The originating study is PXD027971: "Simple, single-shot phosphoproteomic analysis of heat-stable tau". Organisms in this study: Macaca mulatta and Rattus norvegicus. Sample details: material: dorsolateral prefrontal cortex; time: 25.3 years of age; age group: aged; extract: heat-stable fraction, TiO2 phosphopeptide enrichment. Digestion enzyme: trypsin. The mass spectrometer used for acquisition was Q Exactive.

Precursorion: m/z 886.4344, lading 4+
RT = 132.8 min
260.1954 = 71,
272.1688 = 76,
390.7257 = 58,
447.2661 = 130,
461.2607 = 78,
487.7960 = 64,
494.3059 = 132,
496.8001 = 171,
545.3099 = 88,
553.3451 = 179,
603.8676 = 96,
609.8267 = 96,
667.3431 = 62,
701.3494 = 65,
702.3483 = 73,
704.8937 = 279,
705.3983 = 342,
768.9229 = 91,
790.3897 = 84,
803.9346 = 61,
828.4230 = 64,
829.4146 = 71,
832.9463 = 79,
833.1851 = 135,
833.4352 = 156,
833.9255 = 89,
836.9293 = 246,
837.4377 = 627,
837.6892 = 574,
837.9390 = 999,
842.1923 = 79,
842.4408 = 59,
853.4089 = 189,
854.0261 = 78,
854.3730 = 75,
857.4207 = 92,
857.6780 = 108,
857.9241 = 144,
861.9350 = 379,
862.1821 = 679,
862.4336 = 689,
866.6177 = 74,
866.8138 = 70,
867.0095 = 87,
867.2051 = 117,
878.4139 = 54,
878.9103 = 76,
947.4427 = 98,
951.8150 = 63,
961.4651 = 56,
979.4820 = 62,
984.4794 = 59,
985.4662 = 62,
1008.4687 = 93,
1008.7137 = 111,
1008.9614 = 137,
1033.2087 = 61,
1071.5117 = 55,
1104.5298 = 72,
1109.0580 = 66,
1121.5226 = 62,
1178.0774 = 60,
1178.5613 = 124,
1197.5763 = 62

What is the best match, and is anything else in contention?
RRPTPATLVLTSDQS[+79.9663]S[+79.9663]PEIDEDRIPNPHLK
Confidence: 0.95
Other possibilities: none

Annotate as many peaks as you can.
y2 +LK (260.1954), y4 +PH (494.3059), y6 +PN (705.3983), y8++ +RI (487.7960), y9++ +D (545.3099), y10++ +E (609.8267), y11++ +D (667.3431), y14++ +PEI (836.9293), b7++ (390.7257), b8++ +L (447.2661), b9++ +V (496.8001), b10++ +L (553.3451), b11++ +T (603.8676), b13++ +SD (704.8937), b14++ +Q (768.9229), y14-NH3++ (828.4230), b21-H3PO4++ (1178.5613), precursor-H3PO4++++ (861.9350), precursor-H3PO4++++ M+1 (862.1821), precursor-H3PO4++++ M+2 (862.4336)

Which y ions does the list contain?
y2, y4, y6, y8, y9, y10, y11 and y14.

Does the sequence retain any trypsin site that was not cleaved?
The enzyme failed to cut after R1 and R23, giving a count of 2.

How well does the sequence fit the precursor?
theoretical_mz=886.4315; error=+3.3 ppm.